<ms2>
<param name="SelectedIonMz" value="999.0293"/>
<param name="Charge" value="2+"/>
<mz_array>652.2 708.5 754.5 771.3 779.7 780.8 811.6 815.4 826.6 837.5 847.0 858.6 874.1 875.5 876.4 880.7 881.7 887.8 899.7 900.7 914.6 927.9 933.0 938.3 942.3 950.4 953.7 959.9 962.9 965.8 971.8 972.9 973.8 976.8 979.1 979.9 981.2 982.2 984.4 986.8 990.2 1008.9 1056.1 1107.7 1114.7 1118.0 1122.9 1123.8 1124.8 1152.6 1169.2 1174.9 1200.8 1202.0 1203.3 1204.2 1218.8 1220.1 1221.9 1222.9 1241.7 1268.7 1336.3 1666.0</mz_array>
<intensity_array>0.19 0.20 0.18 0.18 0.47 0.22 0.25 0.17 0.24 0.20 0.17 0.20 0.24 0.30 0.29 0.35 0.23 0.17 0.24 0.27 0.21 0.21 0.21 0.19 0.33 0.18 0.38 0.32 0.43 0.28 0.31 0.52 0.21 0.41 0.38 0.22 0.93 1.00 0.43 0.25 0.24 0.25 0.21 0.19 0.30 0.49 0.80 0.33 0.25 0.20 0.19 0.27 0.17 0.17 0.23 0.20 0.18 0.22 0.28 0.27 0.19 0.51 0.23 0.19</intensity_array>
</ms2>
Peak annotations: 708.5 = y6, 779.7 = y7 +A, 880.7 = y8 +T, 1122.9 = y10 +EI, 1221.9 = y11 +V, 875.5 = b8, 1118.0 = b10 +EI, 1218.8 = b11 +T, 986.8 = b9-H2O, 1200.8 = b11-H2O, 990.2 = prec-H2O(2+), 780.8 = y7+i, 881.7 = y8+i, 1123.8 = y10+i, 1222.9 = y11+i
First choice: GELESFLVEITADIFSVK (0.90)
Modifications: none
Molecular formula: C92H145N19O30
Calculated monoisotopic mass: 1996.0405 Da
Mass error: +1.8 ppm
Backbone bonds with an ion: 5 of 17
Measured neutral mass: 1996.044 Da
Order not fixed by the main ion series: G1-L7, E9-I10, D13-K18

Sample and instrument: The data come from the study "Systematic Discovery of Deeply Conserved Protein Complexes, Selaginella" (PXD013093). Source organism: Selaginella moellendorffii. The sample: run type: fraction series; material: green tissue; extract: native protein extract, size exclusion chromatography; fraction: SEC fraction 20. Cleavage enzyme: trypsin. The data come from Orbitrap Fusion Lumos. Fragment masses are of low resolution, good to about 0.5 m/z.